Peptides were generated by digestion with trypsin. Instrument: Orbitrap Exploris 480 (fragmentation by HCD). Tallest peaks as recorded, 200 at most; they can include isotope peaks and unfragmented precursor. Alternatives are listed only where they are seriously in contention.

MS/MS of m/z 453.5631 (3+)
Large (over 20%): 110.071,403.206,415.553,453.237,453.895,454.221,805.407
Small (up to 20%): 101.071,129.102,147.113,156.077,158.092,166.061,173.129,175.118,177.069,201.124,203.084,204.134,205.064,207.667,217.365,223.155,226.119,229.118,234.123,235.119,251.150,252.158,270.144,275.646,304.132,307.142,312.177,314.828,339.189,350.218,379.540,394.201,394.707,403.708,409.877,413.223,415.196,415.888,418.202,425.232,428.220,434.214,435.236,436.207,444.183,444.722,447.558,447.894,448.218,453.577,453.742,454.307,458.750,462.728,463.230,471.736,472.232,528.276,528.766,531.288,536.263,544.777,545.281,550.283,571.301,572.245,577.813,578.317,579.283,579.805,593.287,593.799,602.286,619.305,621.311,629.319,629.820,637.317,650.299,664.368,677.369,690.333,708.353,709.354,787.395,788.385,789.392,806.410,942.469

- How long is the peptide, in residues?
  Peptide length = 12 residues.

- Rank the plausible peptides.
    TCVLHPASHTHR [99%]

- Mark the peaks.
  175.12 y1, 312.18 y2, 413.22 y3, 550.28 y4, 275.65 y4^2, 637.32 y5, 708.35 y6, 805.41 y7, 403.21 y7^2, 942.47 y8, 471.74 y8^2, 528.28 y9^2, 577.81 y10^2, 629.32 y11^2, 205.06 b2, 304.13 b3, 158.09 y1-NH3, 619.31 y5-H2O, 787.40 y7-H2O, 788.39 y7-NH3, 394.20 y7-H2O^2, 462.73 y8-H2O^2, 536.26 b5-H2O, 177.07 a2, 447.56 prec-H2O^3, 203.08 int. CV, 223.16 int. LH-CO, 235.12 int. HP, 251.15 int. LH, 350.22 int. VLH, 110.07 immonium H, 403.71 y7^2 iso1, 447.89 prec-H2O^3 iso1, 463.23 y8-H2O^2 iso1, 578.32 y10^2 iso1, 629.82 y11^2 iso1, 709.35 y6 iso1, 789.39 y7-NH3 iso1, 806.41 y7 iso1